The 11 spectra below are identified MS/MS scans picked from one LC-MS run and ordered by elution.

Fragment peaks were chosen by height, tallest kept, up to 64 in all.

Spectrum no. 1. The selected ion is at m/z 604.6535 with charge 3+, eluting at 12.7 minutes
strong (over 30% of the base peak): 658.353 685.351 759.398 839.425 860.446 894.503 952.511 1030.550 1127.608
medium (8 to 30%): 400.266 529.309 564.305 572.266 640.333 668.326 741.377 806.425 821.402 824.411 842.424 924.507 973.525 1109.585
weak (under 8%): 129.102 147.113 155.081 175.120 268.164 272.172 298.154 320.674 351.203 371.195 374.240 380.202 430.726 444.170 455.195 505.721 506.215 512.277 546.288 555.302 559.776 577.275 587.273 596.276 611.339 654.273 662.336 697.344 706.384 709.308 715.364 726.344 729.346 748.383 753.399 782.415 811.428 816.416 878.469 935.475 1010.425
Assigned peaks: 839.425 b8, 860.446 y7, 759.398 y6, 685.351 b6, 1127.608 y10, 658.353 y5, 1030.550 y9, 952.511 b9, 529.309 y4, 1109.585 y10-18, 572.266 b5, 668.326 b6-17, 564.305 y10(2+), 400.266 y3, 842.424 y15(2+), 640.333 y5-18, 924.507 a9, 973.525 y8, 380.202 y6(2+), 272.172 y2, 811.428 a8, 555.302 y10-18(2+), 430.726 y7(2+), 512.277 y4-17, 935.475 b9-17, 444.170 GEQE internal, 268.164 LPG internal, 320.674 y5-18(2+), 175.120 y1, 155.081 PG internal, 371.195 y6-18(2+)
Possible peptides:
- KGEQELPGLTTEEKPR | firm
Chemical formula: C77H130N22O28; Error: -2.1 ppm; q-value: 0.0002; Residues the ladder does not order: G2-E5

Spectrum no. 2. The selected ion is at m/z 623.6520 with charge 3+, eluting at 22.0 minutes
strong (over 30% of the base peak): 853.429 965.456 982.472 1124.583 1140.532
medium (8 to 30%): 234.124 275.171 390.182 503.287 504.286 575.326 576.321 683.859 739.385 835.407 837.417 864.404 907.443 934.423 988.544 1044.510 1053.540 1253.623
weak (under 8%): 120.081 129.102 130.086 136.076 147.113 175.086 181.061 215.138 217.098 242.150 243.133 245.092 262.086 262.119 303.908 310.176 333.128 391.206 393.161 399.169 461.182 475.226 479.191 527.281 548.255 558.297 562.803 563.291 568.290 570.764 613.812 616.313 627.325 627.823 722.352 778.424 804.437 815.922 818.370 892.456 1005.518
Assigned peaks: 1124.583 y11, 1253.623 y12, 1053.540 y10, 683.859 y13(2+), 527.281 y10(2+), 147.113 y1, 804.437 y16(2+), 129.102 y1-18, 616.313 b6, 262.086 b2, 136.076 immonium Y, 627.325 y12(2+), 562.803 y11(2+), 130.086 y1-17
Possible peptides:
- NM[+15.9949]GAILEASGASYKDVVK | good
Chemical formula: C80H133N21O28S; Error: -0.4 ppm; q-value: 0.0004; Residues the ladder does not order: N1-M2, G3-I5, S9-V17

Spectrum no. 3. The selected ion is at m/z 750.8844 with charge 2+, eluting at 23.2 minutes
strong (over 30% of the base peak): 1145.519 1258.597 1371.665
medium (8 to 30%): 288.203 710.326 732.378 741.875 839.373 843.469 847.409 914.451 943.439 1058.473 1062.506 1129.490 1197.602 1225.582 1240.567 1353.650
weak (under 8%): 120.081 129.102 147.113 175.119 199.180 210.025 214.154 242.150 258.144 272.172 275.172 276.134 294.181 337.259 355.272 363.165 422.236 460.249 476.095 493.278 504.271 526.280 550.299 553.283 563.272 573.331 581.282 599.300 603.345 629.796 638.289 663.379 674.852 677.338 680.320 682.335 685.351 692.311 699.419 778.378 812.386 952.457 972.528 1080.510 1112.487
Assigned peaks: 741.875 precursor-18(2+), 732.378 y6, 847.409 y7, 288.203 y2, 603.345 y5, 504.271 y4, 242.150 b2, 175.119 y1, 214.154 a2
Possible peptides:
- QLIGNQDEVTDLR | good
Chemical formula: C62H105N19O24; Error: -2.5 ppm; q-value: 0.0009; Residues the ladder does not order: Q1-L2, I3-Q6, T10-D11

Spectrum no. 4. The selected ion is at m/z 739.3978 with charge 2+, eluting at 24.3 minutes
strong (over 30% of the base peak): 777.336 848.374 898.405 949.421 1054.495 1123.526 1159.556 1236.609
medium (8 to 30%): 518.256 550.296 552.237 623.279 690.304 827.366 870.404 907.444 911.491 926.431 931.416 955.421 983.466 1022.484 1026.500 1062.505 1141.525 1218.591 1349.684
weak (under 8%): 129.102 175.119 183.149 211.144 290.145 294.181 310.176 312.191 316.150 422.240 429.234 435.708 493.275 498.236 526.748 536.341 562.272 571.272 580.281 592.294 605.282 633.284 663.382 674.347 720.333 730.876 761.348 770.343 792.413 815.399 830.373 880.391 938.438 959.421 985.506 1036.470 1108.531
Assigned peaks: 1236.609 y11, 1123.526 y10, 1349.684 y12, 907.444 y8, 1218.591 y11-18, 550.296 y5, 1022.484 y9, 129.102 y1-18, 985.506 b9, 663.382 y6, 422.240 y3, 815.399 b7, 792.413 y7, 730.876 precursor-17(2+), 562.272 y10(2+), 493.275 y4
Possible peptides:
- KLLTDDEIGAFQK | firm
Chemical formula: C66H108N16O22; Error: -0.9 ppm; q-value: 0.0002; Residues the ladder does not order: F11-K13

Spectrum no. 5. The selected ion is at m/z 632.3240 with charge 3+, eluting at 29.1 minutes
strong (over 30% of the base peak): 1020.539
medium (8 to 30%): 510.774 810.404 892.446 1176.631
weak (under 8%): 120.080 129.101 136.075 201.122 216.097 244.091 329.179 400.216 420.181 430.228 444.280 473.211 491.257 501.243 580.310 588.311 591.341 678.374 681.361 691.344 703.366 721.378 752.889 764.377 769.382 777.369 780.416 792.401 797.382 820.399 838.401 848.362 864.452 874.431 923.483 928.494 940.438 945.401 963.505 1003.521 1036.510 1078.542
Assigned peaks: 1020.539 y8, 1176.631 y10, 810.404 y6, 510.774 y8(2+), 923.483 y7, 1003.521 y8-17, 681.361 y5, 244.091 b3, 129.101 y1-18, 136.075 immonium Y, 120.080 immonium F, 580.310 y4, 216.097 a3, 792.401 y6-18
Possible peptides:
- AGDIGFSAGVPLETYNRK | good
Chemical formula: C84H131N23O27; Error: -4.4 ppm; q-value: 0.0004; Residues the ladder does not order: A1-D3, I4-A8, G9-V10, Y15-K18

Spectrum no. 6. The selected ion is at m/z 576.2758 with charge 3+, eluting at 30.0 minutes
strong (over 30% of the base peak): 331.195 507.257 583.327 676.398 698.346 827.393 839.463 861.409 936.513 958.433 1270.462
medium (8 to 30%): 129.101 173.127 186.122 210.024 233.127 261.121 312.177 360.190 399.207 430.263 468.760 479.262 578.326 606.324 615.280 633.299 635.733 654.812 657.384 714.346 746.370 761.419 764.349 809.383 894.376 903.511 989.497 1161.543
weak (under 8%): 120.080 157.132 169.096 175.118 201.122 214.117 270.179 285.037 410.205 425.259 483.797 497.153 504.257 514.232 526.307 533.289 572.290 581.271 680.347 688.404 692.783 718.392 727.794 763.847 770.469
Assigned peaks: 861.409 y7, 989.497 y8, 714.346 y6, 1161.543 y10, 615.280 y5, 399.207 y3, 173.127 a2, 764.349 y13(2+)+i, 654.812 y11(2+), 175.118 y1, 763.847 y13(2+), 201.122 b2, 514.232 y4, 120.080 immonium F, 581.271 y10(2+)
Possible peptides:
- SLMSFGDKFVTDHSR | firm
Chemical formula: C75H115N21O24S; Error: -5.1 ppm; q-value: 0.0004; Residues the ladder does not order: S1-L2, M3-S4, G6-D7, H13-S14

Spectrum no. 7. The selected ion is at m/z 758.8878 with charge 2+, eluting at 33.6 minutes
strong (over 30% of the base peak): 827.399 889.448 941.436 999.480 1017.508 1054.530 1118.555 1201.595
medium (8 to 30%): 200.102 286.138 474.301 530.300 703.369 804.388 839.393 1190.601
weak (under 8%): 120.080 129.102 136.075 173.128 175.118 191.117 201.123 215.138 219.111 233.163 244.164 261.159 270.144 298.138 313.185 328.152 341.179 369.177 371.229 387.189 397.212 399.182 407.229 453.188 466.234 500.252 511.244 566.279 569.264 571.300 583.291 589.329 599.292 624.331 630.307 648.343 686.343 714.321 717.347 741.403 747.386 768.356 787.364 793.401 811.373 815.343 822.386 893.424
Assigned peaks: 889.448 y7, 1118.555 y9, 1017.508 y8, 703.369 y6, 286.138 b3, 474.301 y4, 175.118 y1, 201.123 TV internal, 589.329 y5, 173.128 TV-28 internal, 500.252 y8-18(2+), 686.343 y6-17, 215.138 LT internal
Possible peptides:
- LGDLTQWNDTVVR | firm
Chemical formula: C66H105N19O22; Error: -4.7 ppm; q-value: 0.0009; Residues the ladder does not order: L1-D3, T10-V12

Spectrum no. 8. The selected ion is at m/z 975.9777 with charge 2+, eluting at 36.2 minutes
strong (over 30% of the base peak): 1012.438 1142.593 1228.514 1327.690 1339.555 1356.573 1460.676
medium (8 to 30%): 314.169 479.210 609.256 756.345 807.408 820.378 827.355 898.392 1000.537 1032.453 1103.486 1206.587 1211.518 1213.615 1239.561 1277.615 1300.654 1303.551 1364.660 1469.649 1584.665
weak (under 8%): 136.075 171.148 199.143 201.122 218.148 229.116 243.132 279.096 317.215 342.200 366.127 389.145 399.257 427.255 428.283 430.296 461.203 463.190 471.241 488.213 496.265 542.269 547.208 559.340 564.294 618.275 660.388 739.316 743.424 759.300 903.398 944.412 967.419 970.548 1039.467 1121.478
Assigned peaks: 1142.593 y11-64, 1206.587 y11, 1364.660 y13, 314.169 b3, 660.388 y6, 970.548 y9-64, 427.255 b4, 430.296 y4, 199.143 b2, 201.122 y2-17, 218.148 y2, 743.424 y7-64, 171.148 a2, 559.340 y5, 399.257 a4, 317.215 y3
Possible peptides:
- VVDLC[+57.0215]SAGDNLM[+15.9949]TELVAK | good
Chemical formula: C81H139N21O30S2; Error: -1.5 ppm; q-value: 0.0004; Residues the ladder does not order: S6-A7, G8-M12, A17-K18

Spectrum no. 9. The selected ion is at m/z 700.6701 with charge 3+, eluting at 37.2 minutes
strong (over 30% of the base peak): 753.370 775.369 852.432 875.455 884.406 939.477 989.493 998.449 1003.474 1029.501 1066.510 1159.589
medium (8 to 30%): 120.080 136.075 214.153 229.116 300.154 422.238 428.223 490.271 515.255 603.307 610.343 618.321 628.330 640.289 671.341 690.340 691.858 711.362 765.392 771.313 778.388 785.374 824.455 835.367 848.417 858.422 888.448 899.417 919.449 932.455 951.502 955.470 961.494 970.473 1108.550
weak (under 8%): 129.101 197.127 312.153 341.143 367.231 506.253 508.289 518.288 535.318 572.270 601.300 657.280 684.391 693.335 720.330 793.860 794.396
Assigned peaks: 1003.474 y9, 753.370 b7, 998.449 b9, 884.406 b8, 939.477 y9-64, 775.369 y7, 888.448 y8, 640.289 PVDVND internal, 628.330 y6, 824.455 y8-64, 428.223 y4, 312.153 PVD internal, 129.101 y1-18
Possible peptides:
- IPVDVNDMNVDLM[+15.9949]SISGHK | good
Chemical formula: C88H146N24O31S2; Error: -6.8 ppm; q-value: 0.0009; Residues the ladder does not order: I1-D7, S14-I15, S16-K19

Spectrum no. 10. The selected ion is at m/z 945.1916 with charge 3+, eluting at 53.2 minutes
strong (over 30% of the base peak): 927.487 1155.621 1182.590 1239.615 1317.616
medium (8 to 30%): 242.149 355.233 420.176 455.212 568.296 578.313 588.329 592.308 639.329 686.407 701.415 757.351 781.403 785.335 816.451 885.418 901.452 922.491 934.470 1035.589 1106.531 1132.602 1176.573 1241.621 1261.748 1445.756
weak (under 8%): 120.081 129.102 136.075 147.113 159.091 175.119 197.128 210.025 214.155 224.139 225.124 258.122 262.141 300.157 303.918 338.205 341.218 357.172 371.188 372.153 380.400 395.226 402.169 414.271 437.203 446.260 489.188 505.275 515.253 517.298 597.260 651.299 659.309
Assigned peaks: 1155.621 y11, 1261.748 b11, 1035.589 b9, 701.415 y7, 639.329 PEIDIA internal, 578.313 y11(2+), 588.329 y6, 816.451 y8, 568.296 PEIDI internal, 455.212 PEID internal, 355.233 b3, 686.407 b12-18(2+), 242.149 b2, 446.260 y4, 517.298 y5, 214.155 a2, 147.113 y1, 262.141 y2, 338.205 b3-17, 225.124 b2-17, 129.102 y1-18, 224.139 b2-18, 300.157 LAD internal
Possible peptides:
- QLLLADRPQLLQSTTPEIDIAAALDK | good
Chemical formula: C125H213N33O41; Error: -2.4 ppm; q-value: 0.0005; Residues the ladder does not order: Q1-L2, L4-Q9, Q12-T15, P16-I18, A23-L24

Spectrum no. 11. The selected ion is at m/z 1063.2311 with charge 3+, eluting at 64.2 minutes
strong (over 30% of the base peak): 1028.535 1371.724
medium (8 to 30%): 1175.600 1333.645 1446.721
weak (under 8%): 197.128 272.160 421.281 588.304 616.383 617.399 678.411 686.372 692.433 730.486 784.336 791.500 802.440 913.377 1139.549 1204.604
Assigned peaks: 1371.724 y13, 1028.535 y10, 1175.600 y11, 802.440 y8, 272.160 b3, 588.304 y11(2+), 686.372 y13(2+), 791.500 b8, 421.281 PPIL internal, 678.411 b7, 617.399 PPILPV internal, 197.128 VP internal
Possible peptides:
- TAVVPPILPVIDDEDEIPVFPEGEASLGLR | good
Chemical formula: C145H231N33O47; Error: +0.5 ppm; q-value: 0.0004; Residues the ladder does not order: T1-V3, V4-I7, P9-I17, P18-V19, P21-E22, G23-R30

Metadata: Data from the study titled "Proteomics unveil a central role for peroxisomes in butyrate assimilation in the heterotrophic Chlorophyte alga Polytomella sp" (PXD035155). The material is from Polytomella sp. SAG 198.80. The study asks which metabolic pathways let the non-photosynthetic green alga Polytomella sp. assimilate butyrate, a volatile fatty acid found in dark fermentation effluents. Cells were grown on acetate or butyrate at 1 gC/L, sampled in exponential phase and compared by label-free quantitative proteomics, with three biological replicates per carbon source. Recorded for this sample: strain: SAG 198.80; material: cells; medium: HAP medium with acetate (1 gC/L); time: exponential growth phase. Proteins were proteolysed with trypsin. The instrument in this experiment was Q Exactive HF.